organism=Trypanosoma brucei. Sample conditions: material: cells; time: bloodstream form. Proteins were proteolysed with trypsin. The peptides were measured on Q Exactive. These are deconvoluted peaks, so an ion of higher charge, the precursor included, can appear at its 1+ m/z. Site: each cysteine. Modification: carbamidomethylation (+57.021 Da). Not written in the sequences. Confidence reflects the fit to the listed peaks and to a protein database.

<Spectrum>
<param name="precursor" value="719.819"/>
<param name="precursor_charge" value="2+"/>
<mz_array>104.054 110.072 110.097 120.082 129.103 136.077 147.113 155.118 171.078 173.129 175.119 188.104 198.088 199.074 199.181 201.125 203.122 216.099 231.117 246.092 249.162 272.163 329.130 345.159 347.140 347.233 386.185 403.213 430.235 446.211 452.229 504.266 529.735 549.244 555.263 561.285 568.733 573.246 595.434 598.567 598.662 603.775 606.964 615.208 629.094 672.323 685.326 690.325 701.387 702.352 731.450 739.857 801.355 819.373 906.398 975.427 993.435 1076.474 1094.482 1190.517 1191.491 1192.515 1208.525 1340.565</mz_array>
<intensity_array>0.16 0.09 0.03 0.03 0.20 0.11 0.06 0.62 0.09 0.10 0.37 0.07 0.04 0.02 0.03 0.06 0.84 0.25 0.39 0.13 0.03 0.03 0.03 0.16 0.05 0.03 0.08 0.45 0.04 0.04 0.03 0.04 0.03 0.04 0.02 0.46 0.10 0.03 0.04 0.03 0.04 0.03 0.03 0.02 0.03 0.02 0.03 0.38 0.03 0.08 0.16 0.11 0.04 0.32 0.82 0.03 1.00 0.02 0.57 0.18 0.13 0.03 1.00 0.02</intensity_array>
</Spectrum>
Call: VMNTSSEEGTPMR
How sure: high
Mods: none | Bonds covered: 10 of 12 | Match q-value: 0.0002 | Protein match: Uncharacterized protein (TB927.1.5000, Q4GY80) | Protein positions: 172-184 | Protein's organism: Trypanosoma brucei | Neutral mass: 1437.623 Da | Residues the ladder does not order: V1-M2, P11-M12
Assignments: 104.054 [imm. M] | 175.119 [y1] | 188.104 [int NT-CO] | 198.088 [int NT-H2O] | 203.122 [a2] | 216.099 [int NT] | 231.117 [b2] | 246.092 [int MN] | 329.130 [int MNT-H2O] | 345.159 [b3] | 347.140 [int MNT] | 386.185 [y3-NH3] | 403.213 [y3] | 446.211 [b4] | 504.266 [y4] | 561.285 [y5] | 672.323 [y6-H2O] | 690.325 [y6] | 801.355 [y7-H2O] | 819.373 [y7] | 906.398 [y8] | 975.427 [y9-H2O] | 993.435 [y9] | 1076.474 [y10-H2O] | 1094.482 [y10] | 1190.517 [y11-H2O] | 1191.491 [y11-NH3] | 1208.525 [y11]